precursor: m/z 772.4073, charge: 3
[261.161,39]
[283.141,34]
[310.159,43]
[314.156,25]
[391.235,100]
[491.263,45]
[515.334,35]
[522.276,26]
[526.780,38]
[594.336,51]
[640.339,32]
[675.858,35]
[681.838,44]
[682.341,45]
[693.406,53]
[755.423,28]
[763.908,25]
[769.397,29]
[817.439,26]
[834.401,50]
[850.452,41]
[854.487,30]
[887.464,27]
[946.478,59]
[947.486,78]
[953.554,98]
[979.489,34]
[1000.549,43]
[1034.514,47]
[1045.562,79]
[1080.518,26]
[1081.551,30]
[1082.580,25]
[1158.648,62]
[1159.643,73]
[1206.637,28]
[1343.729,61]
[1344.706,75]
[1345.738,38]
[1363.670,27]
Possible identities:
1) LFPFHLVVPGQTENTLMPFK (good)
PTMs: none
Molecular formula: C111H167N25O27S
Theoretical neutral mass: 2314.2184 Da
Precursor mass error: -7.9 ppm
Matched intensity: 36%
Cleavages seen: 9 of 19
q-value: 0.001
Taxon: Myxococcus xanthus
Precursor neutral mass: 2314.200 Da
Fragment annotation:
y3: 391.24
b8: 953.55
internal PFHLVV: 693.41
internal PFHLV: 594.34
y12^2+ isotope: 682.34
y12^2+: 681.84
y7: 850.45
b2: 261.16
y8: 979.49
internal PGQ: 283.14
b7: 854.49
b6: 755.42
y4: 522.28
y9: 1080.52

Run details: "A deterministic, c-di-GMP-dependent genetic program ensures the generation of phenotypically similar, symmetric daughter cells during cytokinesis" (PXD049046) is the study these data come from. Organism: Myxococcus xanthus. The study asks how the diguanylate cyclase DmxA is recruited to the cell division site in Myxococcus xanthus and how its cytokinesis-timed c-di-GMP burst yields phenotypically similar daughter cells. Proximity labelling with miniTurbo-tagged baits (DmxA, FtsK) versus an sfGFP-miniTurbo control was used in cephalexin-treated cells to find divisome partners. The sample: material: cells; treatment: biotin 100 µM and cephalexin 35 µg/ml; time: 4 h; medium: 1% CTT liquid medium; extract: streptavidin enrichment of biotinylated proteins, on-bead tryptic digest. Cleaved with trypsin. Fragmentation was carried out by HCD, with Orbitrap Exploris 480 as the instrument.